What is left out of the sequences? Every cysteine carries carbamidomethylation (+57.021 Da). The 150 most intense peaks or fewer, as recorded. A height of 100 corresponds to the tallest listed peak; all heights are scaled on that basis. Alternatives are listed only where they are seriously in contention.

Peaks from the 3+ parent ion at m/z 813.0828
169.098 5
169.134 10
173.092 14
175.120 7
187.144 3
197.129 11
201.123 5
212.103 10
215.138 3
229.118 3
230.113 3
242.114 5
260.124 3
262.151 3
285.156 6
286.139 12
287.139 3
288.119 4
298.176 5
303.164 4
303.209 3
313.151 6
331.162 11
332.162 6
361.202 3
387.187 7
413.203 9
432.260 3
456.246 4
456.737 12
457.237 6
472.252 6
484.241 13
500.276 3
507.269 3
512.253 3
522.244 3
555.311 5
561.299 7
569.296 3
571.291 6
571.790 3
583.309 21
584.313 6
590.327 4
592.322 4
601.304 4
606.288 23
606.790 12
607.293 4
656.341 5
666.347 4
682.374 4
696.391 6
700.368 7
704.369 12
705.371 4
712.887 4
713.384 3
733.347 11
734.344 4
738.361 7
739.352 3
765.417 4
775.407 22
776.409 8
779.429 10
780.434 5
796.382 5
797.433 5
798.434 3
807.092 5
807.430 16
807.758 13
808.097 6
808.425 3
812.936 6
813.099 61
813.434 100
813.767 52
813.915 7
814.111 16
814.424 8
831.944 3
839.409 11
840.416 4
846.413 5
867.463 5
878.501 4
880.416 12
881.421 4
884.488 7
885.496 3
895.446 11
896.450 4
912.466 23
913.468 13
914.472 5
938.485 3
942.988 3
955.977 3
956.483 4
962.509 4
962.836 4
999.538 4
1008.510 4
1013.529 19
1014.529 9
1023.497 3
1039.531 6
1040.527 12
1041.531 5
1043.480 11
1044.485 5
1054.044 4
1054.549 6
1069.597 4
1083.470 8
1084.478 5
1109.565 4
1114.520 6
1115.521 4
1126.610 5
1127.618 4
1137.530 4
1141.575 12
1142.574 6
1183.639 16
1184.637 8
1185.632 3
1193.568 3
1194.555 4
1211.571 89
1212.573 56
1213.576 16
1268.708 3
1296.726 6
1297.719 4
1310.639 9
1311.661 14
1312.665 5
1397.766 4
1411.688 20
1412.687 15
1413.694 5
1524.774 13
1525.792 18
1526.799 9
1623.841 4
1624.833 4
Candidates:
1) ATGTPVTDAVITVPAYFGDEERK: very high
Chemical formula: C108H169N27O37
Calculated monoisotopic mass: 2436.2173 Da
Precursor error: +3.8 ppm
Backbone bonds with an ion: 15 of 22
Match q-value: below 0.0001
Measured neutral mass: 2436.227 Da
Order not shown by the fragments: A1-T2, P5-V6, T7-A9, G18-D19, E21-K23
What each peak is: 432.260 -> y_3, 561.299 -> y_4, 733.347 -> y_6, 880.416 -> y_7, 1043.480 -> y_8, 522.244 -> y_8^2, 1114.520 -> y_9, 1211.571 -> y_10, 606.288 -> y_10^2, 1310.639 -> y_11, 1411.688 -> y_12, 1524.774 -> y_13, 1623.841 -> y_14, 955.977 -> y_17^2, 1054.044 -> y_19^2, 173.092 -> b_2, 230.113 -> b_3, 331.162 -> b_4, 1193.568 -> y_10-H2O, 212.103 -> b_3-H2O, 313.151 -> b_4-H2O, 796.382 -> b_9-H2O, 895.446 -> b_10-H2O, 242.114 -> TGT-H2O internal, 260.124 -> TGT internal, 286.139 -> DAV internal, 288.119 -> TDA internal, 298.176 -> TPV internal, 332.162 -> PAY internal, 387.187 -> VTDA internal, 413.203 -> PVTD internal, 484.241 -> PVTDA internal, 583.309 -> PVTDAV internal, 584.313 -> PVTDAV internal+i, 606.790 -> y_10^2+i, 607.293 -> y_10^2+2i, 734.344 -> y_6+i, 881.421 -> y_7+i, 896.450 -> b_10-H2O+i, 956.483 -> y_17^2+i, 1044.485 -> y_8+i, 1054.549 -> y_19^2+i, 1115.521 -> y_9+i, 1212.573 -> y_10+i, 1213.576 -> y_10+2i, 1412.687 -> y_12+i, 1413.694 -> y_12+2i, 1624.833 -> y_14+i

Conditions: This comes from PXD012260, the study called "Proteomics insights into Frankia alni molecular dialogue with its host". Source organism: Frankia alni ACN14a. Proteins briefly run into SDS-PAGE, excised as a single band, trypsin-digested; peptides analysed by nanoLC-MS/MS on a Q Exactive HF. Experimental condition: strain: ACN14a. Protease for the digest: trypsin.